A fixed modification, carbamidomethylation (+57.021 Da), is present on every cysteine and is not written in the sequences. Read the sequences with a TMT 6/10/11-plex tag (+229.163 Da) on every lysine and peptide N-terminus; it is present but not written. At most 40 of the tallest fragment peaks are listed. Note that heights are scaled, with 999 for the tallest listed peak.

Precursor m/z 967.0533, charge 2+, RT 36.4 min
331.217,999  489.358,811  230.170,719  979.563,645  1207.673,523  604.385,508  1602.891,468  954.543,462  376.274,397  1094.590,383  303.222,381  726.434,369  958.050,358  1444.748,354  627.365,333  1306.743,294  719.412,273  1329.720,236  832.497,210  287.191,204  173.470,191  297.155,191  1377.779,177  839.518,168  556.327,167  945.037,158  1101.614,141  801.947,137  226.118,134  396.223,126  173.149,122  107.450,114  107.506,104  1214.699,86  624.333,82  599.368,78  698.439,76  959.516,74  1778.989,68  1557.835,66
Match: TPQAVLDFLN(+0.98)DLK
Confidence: 0.99
Other contenders: -
Elemental formula: C83[13C]8H147N17[15N]2O26; Matched intensity: 91%; Bond coverage: 11 of 12; Neutral mass: 1932.092 Da; Residues whose order the peaks leave open: P2-Q3
Peak identities: int. PQ at 226.118; intact tag at 230.170; int. PQA at 297.155; a1 at 303.222; b1 at 331.217; y1 at 376.274; int. PQAV at 396.223; y2 at 489.358; b3 at 556.327; a4 at 599.368; y3 at 604.385; int. PQAVLD at 624.333; b4 at 627.365; a5 at 698.439; y4 at 719.412; b5 at 726.434; y12^2 at 801.947; y5 at 832.497; b6 at 839.518; b7 at 954.543; precursor-18^2 at 958.050; y6 at 979.563; y7 at 1094.590; b8 at 1101.614; y8 at 1207.673; b9 at 1214.699; y9 at 1306.743; b10 at 1329.720; y10 at 1377.779; b11 at 1444.748; b12 at 1557.835; y12 at 1602.891

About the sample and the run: Biological source: Thermochaetoides thermophila. Sample conditions: strain: CGMCC 3.17990; material: mycelium; medium: CCM medium; time: 3 days growth; temperature: 30, 50 and 55 °C mixed in one TMT set; fraction: 8. Digested with trypsin. Spectra were recorded on Q Exactive Plus using HCD fragmentation.